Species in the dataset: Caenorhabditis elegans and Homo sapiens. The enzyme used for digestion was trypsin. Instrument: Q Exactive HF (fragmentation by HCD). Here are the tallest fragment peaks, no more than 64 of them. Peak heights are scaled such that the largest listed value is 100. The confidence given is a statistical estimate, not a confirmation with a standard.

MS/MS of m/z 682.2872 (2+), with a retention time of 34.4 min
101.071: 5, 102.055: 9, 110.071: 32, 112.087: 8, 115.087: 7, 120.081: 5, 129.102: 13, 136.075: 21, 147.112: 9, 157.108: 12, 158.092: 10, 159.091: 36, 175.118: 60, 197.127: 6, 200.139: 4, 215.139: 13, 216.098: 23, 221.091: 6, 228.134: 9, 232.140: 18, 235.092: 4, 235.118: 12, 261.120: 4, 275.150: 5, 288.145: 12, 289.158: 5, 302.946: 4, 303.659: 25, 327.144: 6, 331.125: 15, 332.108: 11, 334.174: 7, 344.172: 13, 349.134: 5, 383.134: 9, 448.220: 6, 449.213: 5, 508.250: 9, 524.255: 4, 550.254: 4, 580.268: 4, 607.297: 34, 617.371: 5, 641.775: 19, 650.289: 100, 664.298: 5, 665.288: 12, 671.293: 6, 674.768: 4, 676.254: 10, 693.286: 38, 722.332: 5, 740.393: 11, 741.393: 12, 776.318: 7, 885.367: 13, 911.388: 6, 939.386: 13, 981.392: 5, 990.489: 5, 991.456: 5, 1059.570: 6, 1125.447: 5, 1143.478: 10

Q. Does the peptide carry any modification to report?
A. Yes, modified as follows: oxidation on M6.

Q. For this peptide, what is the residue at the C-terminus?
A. R = arginine.

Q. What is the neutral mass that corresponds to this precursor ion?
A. Applying (m/z − 1.00728) × 2 yields 1362.560 Da.

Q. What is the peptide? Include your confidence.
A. RYEEDM(ox)YWR
Reliability: confident

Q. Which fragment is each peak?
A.
p-CH4SO^2+	650.289
y1	175.118
b5	693.286
immonium W	159.091
y4-CH4SO	607.297
immonium Y	136.075
y2-NH3	344.172
b7-CH4SO	939.386
y1-H2O	157.108
a5	665.288
y8-CH4SO	1143.478
y1-NH3	158.092
b5-NH3	676.254
immonium E	102.055
immonium R-NH3	112.087
b6-CH4SO	776.318
y4	671.293
b3	449.213
y3	524.255